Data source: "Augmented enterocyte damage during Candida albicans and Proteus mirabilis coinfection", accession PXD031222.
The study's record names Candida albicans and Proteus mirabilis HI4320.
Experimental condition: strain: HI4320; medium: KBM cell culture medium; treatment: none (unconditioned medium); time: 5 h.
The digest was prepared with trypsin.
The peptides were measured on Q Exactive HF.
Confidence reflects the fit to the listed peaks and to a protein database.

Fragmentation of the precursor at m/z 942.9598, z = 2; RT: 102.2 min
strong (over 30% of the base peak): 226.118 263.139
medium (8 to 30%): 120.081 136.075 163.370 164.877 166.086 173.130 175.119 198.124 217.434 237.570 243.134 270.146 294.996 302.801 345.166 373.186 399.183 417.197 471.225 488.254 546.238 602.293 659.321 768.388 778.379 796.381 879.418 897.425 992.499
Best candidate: SSLEELHTIYSHPQPF (0.99)
Mods: none | Molecular formula: C86H125N21O27 | Theoretical neutral mass: 1883.9054 Da | Error: -0.2 ppm | Backbone bonds with an ion: 8 of 15 | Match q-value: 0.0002 | From protein: Bifunctional chorismate mutase/prephenate dehydratase (pheA, B4EUX1) | Protein positions: 197-212 | Precursor neutral mass: 1883.905 Da | Cleavage: one end was not made by the enzyme | Order not shown by the fragments: S1-E4, I9-H12, P13-Q14
Assignments:
* 120.081 = Imm-F
* 136.075 = Imm-Y
* 166.086 = y1
* 198.124 = internal PQ-CO
* 226.118 = internal PQ
* 243.134 = internal LE
* 263.139 = y2
* 270.146 = b3-H2O
* 373.186 = y3-H2O
* 399.183 = b4-H2O
* 417.197 = b4
* 471.225 = y4-NH3
* 488.254 = y4
* 546.238 = b5
* 659.321 = b6
* 768.388 = a7
* 778.379 = b7-H2O
* 796.381 = b7
* 879.418 = b8-H2O
* 897.425 = b8
* 992.499 = b9-H2O